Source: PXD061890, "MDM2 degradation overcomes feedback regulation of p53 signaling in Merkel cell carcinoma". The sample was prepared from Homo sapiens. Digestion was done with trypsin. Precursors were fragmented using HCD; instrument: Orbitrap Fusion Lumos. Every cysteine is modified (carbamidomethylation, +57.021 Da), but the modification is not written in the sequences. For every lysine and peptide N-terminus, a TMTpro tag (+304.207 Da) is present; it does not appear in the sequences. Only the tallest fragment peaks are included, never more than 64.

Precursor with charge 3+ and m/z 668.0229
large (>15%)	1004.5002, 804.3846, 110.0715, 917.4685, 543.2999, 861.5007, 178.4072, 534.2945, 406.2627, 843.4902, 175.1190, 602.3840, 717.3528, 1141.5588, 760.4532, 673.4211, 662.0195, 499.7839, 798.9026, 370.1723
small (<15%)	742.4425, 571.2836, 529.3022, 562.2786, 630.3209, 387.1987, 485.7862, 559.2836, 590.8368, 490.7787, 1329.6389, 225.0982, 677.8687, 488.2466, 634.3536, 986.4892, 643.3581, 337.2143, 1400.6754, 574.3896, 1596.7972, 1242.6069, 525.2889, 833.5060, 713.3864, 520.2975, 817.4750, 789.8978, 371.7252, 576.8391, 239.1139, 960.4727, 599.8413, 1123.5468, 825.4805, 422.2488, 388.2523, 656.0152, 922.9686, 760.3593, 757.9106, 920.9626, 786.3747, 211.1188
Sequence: TPVASTHSISSAATPDR
Match probability: 99%
Modifications: only the fixed ones; Chemical formula: C78[13C]7H141N23[15N]2O30; Theoretical neutral mass: 2001.0452 Da; Precursor mass error: +0.8 ppm; Explained intensity: 89%; Backbone bonds with an ion: 14 of 16; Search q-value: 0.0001; Protein match: MAP/microtubule affinity-regulating kinase 3 (MARK3, P27448); Residues: 536-552; Neutral mass: 2001.047 Da; Residues whose order the peaks leave open: P2-V3, P15-D16
Fragment assignments:
ion	m/z
H immonium	110.0715
y1	175.1190
int. TH-CO	211.1188
int. HS	225.0982
int. TH	239.1139
y3-NH3	370.1723
y3	387.1987
b1	406.2627
y4	488.2466
b7-H2O^2+	490.7787
b7^2+	499.7839
b8-H2O^2+	534.2945
b8^2+	543.2999
y5	559.2836
y11-H2O^2+	562.2786
y11^2+	571.2836
a3	574.3896
b9-H2O^2+	590.8368
b9^2+	599.8413
b3	602.3840
y6	630.3209
b10-H2O^2+	634.3536
b10^2+	643.3581
prec-H2O^3+	662.0195
b4	673.4211
b11-H2O^2+	677.8687
b12-H2O^2+	713.3864
y7	717.3528
b5-H2O	742.4425
b13^2+	757.9106
b5	760.4532
y8-H2O	786.3747
y16-H2O^2+	789.8978
y16^2+	798.9026
y8	804.3846
a6	833.5060
b6-H2O	843.4902
b6	861.5007
y9	917.4685
y10-H2O	986.4892
y10	1004.5002
y11-H2O	1123.5468
y11	1141.5588
y12	1242.6069
y13	1329.6389
y14	1400.6754
y16	1596.7972